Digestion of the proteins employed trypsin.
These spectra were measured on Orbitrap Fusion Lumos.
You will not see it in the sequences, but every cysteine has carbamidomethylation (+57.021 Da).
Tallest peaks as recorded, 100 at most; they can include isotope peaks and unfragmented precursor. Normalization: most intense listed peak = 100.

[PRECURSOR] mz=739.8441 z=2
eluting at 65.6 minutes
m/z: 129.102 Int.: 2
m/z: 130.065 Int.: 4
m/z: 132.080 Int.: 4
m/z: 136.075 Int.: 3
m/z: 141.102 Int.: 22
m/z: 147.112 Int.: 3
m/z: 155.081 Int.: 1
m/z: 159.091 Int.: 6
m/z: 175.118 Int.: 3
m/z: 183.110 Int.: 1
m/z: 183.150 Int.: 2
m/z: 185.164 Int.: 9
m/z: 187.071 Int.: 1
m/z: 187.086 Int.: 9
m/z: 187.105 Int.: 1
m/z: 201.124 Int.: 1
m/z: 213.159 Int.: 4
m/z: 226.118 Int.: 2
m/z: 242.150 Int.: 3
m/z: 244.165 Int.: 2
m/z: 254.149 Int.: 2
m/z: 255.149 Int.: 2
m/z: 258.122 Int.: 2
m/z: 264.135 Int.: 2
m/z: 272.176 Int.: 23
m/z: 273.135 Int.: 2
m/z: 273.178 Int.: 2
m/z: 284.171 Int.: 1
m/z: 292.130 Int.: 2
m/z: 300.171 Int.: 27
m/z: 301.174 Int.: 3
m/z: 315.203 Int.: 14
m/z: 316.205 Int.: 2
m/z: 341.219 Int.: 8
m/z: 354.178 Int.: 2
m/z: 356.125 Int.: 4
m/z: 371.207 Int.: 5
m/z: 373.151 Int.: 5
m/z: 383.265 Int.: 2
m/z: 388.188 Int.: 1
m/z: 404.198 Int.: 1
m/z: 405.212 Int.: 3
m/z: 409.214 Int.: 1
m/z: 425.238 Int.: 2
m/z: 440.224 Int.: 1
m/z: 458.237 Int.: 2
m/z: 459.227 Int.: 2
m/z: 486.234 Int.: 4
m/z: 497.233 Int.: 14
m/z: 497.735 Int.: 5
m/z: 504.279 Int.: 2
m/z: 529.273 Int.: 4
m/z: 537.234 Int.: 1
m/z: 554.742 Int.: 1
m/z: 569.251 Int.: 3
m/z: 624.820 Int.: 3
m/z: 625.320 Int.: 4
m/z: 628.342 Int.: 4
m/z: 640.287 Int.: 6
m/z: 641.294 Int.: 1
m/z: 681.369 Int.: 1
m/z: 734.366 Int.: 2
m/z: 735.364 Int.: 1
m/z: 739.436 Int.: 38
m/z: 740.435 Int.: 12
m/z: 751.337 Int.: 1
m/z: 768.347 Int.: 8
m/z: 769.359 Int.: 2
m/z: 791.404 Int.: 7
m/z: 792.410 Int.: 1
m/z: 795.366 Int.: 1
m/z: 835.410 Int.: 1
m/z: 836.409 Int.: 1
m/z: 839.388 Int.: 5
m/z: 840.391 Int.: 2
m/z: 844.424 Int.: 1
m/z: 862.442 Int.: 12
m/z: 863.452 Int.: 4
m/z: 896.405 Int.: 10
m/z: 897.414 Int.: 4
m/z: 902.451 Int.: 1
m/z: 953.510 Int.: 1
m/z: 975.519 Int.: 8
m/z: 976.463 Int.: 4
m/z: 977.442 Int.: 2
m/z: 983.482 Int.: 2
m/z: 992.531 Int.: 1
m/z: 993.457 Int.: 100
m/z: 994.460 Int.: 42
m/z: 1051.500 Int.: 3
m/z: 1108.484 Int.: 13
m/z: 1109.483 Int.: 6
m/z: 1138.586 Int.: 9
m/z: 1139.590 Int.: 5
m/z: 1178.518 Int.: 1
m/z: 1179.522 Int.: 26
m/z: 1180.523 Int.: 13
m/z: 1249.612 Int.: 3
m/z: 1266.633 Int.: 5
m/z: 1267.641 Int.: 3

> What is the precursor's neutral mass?
From (m/z − 1.00728) × 2 we get 1477.674 Da.

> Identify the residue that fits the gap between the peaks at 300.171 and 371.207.
Gap of 71.036 observed, consistent with residue mass 71.037 for alanine (A).

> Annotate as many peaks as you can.
175.118	y1
569.251	y4
640.287	y5
768.347	y6
839.388	y7
896.405	y8
993.457	y9
497.233	y9++
1108.484	y10
554.742	y10++
1179.522	y11
300.171	b2
371.207	b3
486.234	b4
272.176	a2
155.081	internal PG
187.071	internal AD
226.118	internal PGA
258.122	internal WA
354.178	internal PGAQ
373.151	internal WAD
159.091	immonium W
273.178	a2 isotope
301.174	b2 isotope
497.735	y9++ isotope
641.294	y5 isotope
840.391	y7 isotope
897.414	y8 isotope
994.460	y9 isotope
1109.483	y10 isotope
1180.523	y11 isotope

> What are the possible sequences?
LWADPGAQACFSR
P(correct): 0.99
Probable second peptide in the scan: VIQYLAYVASSHK (2+, m/z 739.90): y1 147.112, b2 213.159, y2 284.171, b3 341.219, y4 458.237, b4 504.279, y5 529.273, y6 628.342, y7 791.404, y8 862.442, y10 1138.586